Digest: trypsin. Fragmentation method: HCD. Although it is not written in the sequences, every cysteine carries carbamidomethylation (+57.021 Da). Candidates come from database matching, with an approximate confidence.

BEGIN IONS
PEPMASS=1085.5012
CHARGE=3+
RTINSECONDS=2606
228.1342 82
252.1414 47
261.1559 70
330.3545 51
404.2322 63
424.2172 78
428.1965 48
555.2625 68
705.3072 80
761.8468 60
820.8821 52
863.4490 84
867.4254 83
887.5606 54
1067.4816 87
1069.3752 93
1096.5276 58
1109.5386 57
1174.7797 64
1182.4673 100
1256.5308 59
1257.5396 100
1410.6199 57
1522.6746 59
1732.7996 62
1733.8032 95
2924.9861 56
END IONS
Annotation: {"1182.4673": "b10", "1733.8032": "y14 13C", "1069.3752": "b9", "228.1342": "internal-NI", "705.3072": "b12 2+", "424.2172": "y3", "261.1559": "y2", "555.2625": "y4", "1732.7996": "y14", "761.8468": "b13 2+", "1522.6746": "b13", "1256.5308": "y10", "1096.5276": "y9"}
Hits:
* ETHNNDEDNIINIYSLLCLNNEAMYNK, 90%
PTMs: only the fixed ones | Molecular formula: C137H212N38O50S2 | Calculated monoisotopic mass: 3253.4656 Da | Explained intensity: 52% | Bonds covered: 9 of 26 | Neutral mass: 3253.482 Da | Order taken from the database: E1-N9, I11-N12, Y14-L17, L19-A23, N26-K27